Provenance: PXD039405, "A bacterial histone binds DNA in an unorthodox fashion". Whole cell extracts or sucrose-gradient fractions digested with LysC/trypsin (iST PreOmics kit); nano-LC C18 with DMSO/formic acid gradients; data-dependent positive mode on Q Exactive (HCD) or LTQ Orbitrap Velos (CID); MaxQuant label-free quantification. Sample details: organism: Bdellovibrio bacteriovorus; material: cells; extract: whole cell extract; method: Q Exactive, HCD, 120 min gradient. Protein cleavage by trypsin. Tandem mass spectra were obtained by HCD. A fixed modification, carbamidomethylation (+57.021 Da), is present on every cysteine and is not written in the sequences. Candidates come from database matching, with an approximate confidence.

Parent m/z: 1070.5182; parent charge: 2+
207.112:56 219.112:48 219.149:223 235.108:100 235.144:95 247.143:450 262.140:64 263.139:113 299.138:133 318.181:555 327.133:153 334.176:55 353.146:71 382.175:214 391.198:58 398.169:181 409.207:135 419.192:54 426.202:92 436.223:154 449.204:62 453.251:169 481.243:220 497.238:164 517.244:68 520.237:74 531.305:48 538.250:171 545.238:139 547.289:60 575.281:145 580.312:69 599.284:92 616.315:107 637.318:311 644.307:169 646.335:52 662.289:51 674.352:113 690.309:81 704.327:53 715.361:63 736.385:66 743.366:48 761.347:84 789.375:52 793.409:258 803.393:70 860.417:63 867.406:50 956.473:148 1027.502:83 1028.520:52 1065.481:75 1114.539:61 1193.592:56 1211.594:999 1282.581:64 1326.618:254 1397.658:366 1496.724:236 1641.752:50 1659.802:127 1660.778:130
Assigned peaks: 207.112 is int. AY-CO; 219.112 is int. FA; 219.149 is a2; 235.108 is int. AY; 235.144 is int. YV-CO; 247.143 is b2; 262.140 is y2; 263.139 is int. YV; 299.138 is int. YY-CO; 318.181 is b3; 327.133 is int. YY; 334.176 is int. YVA; 382.175 is int. FAY; 391.198 is y3-H2O; 398.169 is int. AYY; 409.207 is y3; 419.192 is int. PSAY; 426.202 is int. YYV; 449.204 is int. YVAD; 453.251 is a4; 481.243 is b4; 497.238 is int. AYYV; 520.237 is y4-H2O; 538.250 is y4; 545.238 is int. FAYY; 575.281 is int. PSAYGV; 616.315 is a5; 637.318 is y5; 644.307 is b5; 736.385 is y6; 793.409 is y7; 956.473 is y8; 1027.502 is y9; 1114.539 is y10; 1193.592 is y11-H2O; 1211.594 is y11; 1326.618 is y12; 1397.658 is y13; 1496.724 is y14; 1659.802 is y15
Best candidate: VFAYYVADPSAYGVVEFDK
Confidence: 99%
Competing matches: none
Mods: none; Calculated monoisotopic mass: 2139.0201 Da; Error: +0.8 ppm; Backbone bonds with an ion: 16 of 18; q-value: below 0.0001; Species: Bdellovibrio bacteriovorus; Observed mass: 2139.022 Da; Residues the ladder does not order: V1-F2, D18-K19